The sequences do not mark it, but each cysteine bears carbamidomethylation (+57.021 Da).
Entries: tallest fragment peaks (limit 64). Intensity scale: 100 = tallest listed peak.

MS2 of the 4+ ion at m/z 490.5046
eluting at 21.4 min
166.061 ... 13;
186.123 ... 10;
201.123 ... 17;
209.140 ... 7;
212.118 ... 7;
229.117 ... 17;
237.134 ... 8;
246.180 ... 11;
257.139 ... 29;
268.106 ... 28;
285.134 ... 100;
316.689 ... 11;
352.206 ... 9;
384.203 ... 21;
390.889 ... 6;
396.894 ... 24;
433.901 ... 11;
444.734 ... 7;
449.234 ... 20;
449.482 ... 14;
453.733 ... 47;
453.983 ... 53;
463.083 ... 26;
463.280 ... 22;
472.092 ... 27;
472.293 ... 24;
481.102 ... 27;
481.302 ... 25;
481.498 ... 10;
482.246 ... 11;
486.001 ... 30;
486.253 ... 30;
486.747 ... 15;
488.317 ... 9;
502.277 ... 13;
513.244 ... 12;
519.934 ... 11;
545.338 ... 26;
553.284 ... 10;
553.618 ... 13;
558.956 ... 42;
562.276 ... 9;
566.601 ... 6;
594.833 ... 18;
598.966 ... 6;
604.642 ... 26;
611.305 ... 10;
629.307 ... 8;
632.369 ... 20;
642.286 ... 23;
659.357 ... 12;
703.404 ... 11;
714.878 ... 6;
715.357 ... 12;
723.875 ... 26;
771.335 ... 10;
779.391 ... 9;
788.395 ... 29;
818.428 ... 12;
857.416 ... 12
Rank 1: FHVEEEGKGKDASGNKVK (firm, 99%)
Elemental formula: C84H135N25O29
Monoisotopic mass: 1957.9858 Da
Cleavages seen: 13 of 17
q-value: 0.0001
Order taken from the database: G7-K8, G9-K10, N15-K16, V17-K18
Fragment matches:
166.061 ... 13 "?";
186.123 ... 10 "int(GK)";
201.123 ... 17 "int(VE-CO)";
209.140 ... 7 "int(HV-CO)";
212.118 ... 7 "?";
229.117 ... 17 "int(VE)";
237.134 ... 8 "int(HV)";
246.180 ... 11 "y2";
257.139 ... 29 "a2";
268.106 ... 28 "?";
285.134 ... 100 "b2";
316.689 ... 11 "y6^2";
352.206 ... 9 "y7^2";
384.203 ... 21 "b3";
390.889 ... 6 "?";
396.894 ... 24 "y12^3";
433.901 ... 11 "?";
444.734 ... 7 "?";
449.234 ... 20 "?";
449.482 ... 14 "?";
453.733 ... 47 "y17^4";
453.983 ... 53 "y17^4 M+1";
463.083 ... 26 "?";
463.280 ... 22 "?";
472.092 ... 27 "?";
472.293 ... 24 "?";
481.102 ... 27 "?";
481.302 ... 25 "?";
481.498 ... 10 "?";
482.246 ... 11 "?";
486.001 ... 30 "precursor-H2O^4";
486.253 ... 30 "precursor-NH3^4";
486.747 ... 15 "?";
488.317 ... 9 "y4";
502.277 ... 13 "y10^2";
513.244 ... 12 "b4";
519.934 ... 11 "?";
545.338 ... 26 "y5";
553.284 ... 10 "?";
553.618 ... 13 "?";
558.956 ... 42 "y16^3";
562.276 ... 9 "b10-H2O^2";
566.601 ... 6 "?";
594.833 ... 18 "y12^2";
598.966 ... 6 "?";
604.642 ... 26 "y17^3";
611.305 ... 10 "?";
629.307 ... 8 "?";
632.369 ... 20 "y6";
642.286 ... 23 "b5";
659.357 ... 12 "y13^2";
703.404 ... 11 "y7";
714.878 ... 6 "y14-H2O^2";
715.357 ... 12 "y14-NH3^2";
723.875 ... 26 "y14^2";
771.335 ... 10 "b6";
779.391 ... 9 "y15-H2O^2";
788.395 ... 29 "y15^2";
818.428 ... 12 "y8";
857.416 ... 12 "b16^2"

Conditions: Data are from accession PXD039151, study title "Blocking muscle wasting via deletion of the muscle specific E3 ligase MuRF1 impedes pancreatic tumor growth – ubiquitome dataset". The biological source of the sample is Mus musculus. Sample details: material: tibialis anterior muscle (pooled); extract: diGly (K-ε-GG) ubiquitin remnant peptide enrichment. The peptides result from digestion with trypsin. The measurements used Orbitrap Fusion Lumos as the mass spectrometer and HCD for fragmentation.